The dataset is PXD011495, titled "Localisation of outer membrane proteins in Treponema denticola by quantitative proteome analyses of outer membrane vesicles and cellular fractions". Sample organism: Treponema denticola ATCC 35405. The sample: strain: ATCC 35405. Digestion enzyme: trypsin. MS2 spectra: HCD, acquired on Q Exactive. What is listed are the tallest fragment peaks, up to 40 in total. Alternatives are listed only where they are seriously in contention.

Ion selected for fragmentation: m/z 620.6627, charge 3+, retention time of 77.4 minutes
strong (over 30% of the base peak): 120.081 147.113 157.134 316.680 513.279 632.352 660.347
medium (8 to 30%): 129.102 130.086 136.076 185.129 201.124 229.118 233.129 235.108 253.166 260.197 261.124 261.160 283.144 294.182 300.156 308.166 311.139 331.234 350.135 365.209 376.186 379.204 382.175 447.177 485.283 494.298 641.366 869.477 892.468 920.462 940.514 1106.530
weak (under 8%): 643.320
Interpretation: LRENFPYADIFYAIK
Confidence in the match: very strong
Not ruled out: n/a
Modifications: none; Molecular formula: C90H130N20O23; Calculated monoisotopic mass: 1858.9618 Da; Explained intensity: 91%; Backbone bonds with an ion: 11 of 14; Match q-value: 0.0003; Order taken from the database: L1-N4
Identified fragments: 120.081 [imm F], 129.102 [y1-H2O], 130.086 [y1-NH3], 136.076 [imm Y], 147.113 [y1], 157.134 [internal AI-CO], 185.129 [internal AI], 201.124 [internal DI-CO], 229.118 [internal DI], 233.129 [internal PY-CO], 235.108 [internal YA], 253.166 [b2-NH3], 260.197 [y2], 261.124 [internal PY], 261.160 [internal IF], 283.144 [internal FY-CO], 300.156 [internal ADI], 311.139 [internal FY], 331.234 [y3], 350.135 [internal YAD], 376.186 [internal DIF], 379.204 [b6^2+], 382.175 [internal FYA], 485.283 [a4], 494.298 [y4], 513.279 [b4], 632.352 [a5], 641.366 [y5], 643.320 [b5-NH3], 660.347 [b5], 869.477 [y7], 892.468 [a7], 920.462 [b7], 940.514 [y8], 1106.530 [b9]